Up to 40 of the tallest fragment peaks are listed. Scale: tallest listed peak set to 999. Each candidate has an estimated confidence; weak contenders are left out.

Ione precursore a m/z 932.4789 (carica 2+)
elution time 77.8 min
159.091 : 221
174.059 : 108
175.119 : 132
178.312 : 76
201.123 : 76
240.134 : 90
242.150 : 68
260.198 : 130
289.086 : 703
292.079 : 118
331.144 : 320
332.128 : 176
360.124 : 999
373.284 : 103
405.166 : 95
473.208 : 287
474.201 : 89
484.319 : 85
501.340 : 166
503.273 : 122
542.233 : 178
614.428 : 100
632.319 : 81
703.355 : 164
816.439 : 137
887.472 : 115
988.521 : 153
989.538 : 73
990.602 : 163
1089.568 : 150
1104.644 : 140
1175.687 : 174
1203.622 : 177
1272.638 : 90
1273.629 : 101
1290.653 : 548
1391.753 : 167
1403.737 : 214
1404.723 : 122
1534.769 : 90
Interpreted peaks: {"b1": 174.059, "int. LS": 201.123, "int. IQ": 242.150, "y2": 260.198, "b2": 289.086, "a3": 332.128, "b3": 360.124, "y3": 373.284, "b4": 473.208, "y4-NH3": 484.319, "y4": 501.340, "b5-H2O": 542.233, "y5": 614.428, "y9": 990.602, "y10": 1104.644, "y11": 1175.687, "y13": 1391.753}
Suggested sequence: (+42.01)-MDALSEANGTFAIQLLK, secure
Modifications: acetylation on the N-terminus
Molecular formula: C82H134N20O27S
Calculated monoisotopic mass: 1862.9448 Da
Mass error: -0.8 ppm
Bonds covered: 11 of 16
Species: Zalophus californianus
Precursor neutral mass: 1862.943 Da
Order not shown by the fragments: S5-E6, G9-A12, L16-K17
Likely also present: AVC(+57.02)MLSNTTAIAEAWAR (2+, m/z 932.96): y1 175.119, b3 331.144, y4 503.273, y5 632.319, y6 703.355, y7 816.439, y8 887.472, y9 988.521, y10 1089.568, y11 1203.622, y12 1290.653, y13 1403.737, y14 1534.769

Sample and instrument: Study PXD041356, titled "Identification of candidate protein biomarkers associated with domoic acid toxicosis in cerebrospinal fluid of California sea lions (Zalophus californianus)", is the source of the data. Species of origin: Zalophus californianus. Sample conditions: material: cerebrospinal fluid; setting: stranded animals in rehabilitation, collected post-mortem. Peptides were produced with trypsin as the protease. For these measurements the instrument was Orbitrap Fusion Lumos.